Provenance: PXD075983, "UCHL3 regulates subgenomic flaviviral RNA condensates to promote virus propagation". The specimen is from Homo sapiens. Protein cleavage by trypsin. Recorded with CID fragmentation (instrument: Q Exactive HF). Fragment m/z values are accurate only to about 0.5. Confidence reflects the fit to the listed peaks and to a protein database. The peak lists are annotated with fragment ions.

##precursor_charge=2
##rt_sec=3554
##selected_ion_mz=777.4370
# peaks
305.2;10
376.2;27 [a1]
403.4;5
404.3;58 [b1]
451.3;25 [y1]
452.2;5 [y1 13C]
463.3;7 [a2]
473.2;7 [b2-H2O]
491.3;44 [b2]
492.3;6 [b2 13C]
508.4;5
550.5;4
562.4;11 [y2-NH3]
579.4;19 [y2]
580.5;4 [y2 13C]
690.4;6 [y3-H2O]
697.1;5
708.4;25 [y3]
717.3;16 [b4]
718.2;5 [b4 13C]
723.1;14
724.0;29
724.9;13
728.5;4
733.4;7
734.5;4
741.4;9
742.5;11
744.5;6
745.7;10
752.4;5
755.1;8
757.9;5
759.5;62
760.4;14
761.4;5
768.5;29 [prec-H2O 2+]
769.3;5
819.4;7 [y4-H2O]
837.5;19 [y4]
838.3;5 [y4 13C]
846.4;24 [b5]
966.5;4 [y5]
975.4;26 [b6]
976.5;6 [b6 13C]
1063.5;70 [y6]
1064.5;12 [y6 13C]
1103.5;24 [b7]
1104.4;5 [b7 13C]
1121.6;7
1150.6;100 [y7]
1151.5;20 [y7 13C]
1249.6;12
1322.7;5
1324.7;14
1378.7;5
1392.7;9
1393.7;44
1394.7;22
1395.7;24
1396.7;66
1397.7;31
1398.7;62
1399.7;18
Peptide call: [TMTpro]-VSPEEEQK[TMTpro] (near certain, 99%)
Modifications: a TMTpro tag on the N-terminus and a TMTpro tag on K8; Elemental formula: C55[13C]14H114N12[15N]4O23; Intensity explained: 52%; Backbone bonds with an ion: 7 of 7; From protein: DIS3-like exonuclease 1 (DIS3L, Q8TF46); Protein positions: 457-464; Species: Homo sapiens; Order taken from the database: none